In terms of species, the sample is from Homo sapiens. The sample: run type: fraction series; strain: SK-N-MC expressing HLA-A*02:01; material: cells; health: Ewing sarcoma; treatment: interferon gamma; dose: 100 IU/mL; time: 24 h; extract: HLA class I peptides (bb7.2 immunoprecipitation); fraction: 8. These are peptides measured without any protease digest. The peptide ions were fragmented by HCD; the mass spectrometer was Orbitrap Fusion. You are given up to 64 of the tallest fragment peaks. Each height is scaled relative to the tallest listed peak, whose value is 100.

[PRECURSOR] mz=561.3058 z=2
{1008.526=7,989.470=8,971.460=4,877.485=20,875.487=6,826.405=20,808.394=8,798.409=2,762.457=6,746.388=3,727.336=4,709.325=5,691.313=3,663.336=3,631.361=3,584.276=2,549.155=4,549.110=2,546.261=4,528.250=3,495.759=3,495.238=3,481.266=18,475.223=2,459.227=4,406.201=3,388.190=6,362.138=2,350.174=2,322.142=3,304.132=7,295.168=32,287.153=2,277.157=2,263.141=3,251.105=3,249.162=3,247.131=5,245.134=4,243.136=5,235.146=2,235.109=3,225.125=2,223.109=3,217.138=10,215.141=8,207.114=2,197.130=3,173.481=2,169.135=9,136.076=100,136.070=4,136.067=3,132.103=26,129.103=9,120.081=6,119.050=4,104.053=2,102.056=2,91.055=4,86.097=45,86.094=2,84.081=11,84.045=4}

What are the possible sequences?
{"IMDFRLVDL": "99%"}

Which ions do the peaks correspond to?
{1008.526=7 [y8],989.470=8 [none],971.460=4 [none],877.485=20 [y7],875.487=6 [b7],826.405=20 [none],808.394=8 [none],798.409=2 [none],762.457=6 [y6],746.388=3 [none],727.336=4 [none],709.325=5 [none],691.313=3 [none],663.336=3 [b5],631.361=3 [none],584.276=2 [none],549.155=4 [none],549.110=2 [none],546.261=4 [none],528.250=3 [none],495.759=3 [b8 2+],495.238=3 [none],481.266=18 [none],475.223=2 [none],459.227=4 [none],406.201=3 [none],388.190=6 [none],362.138=2 [none],350.174=2 [none],322.142=3 [none],304.132=7 [none],295.168=32 [none],287.153=2 [none],277.157=2 [none],263.141=3 [none],251.105=3 [none],249.162=3 [none],247.131=5 [y2],245.134=4 [b2],243.136=5 [none],235.146=2 [none],235.109=3 [none],225.125=2 [none],223.109=3 [none],217.138=10 [a2],215.141=8 [none],207.114=2 [none],197.130=3 [none],173.481=2 [none],169.135=9 [none],136.076=100 [none],136.070=4 [none],136.067=3 [none],132.103=26 [y1],129.103=9 [none],120.081=6 [imm. F],119.050=4 [none],104.053=2 [imm. M],102.056=2 [none],91.055=4 [none],86.097=45 [imm. L/I],86.094=2 [none],84.081=11 [none],84.045=4 [none]}
Probable co-eluting peptide: ELYASYVYL, 2+, precursor 560.78. Ions: b2 243.136, y2 295.168, b3 406.201, b6 727.336, b7 826.405, b8 989.470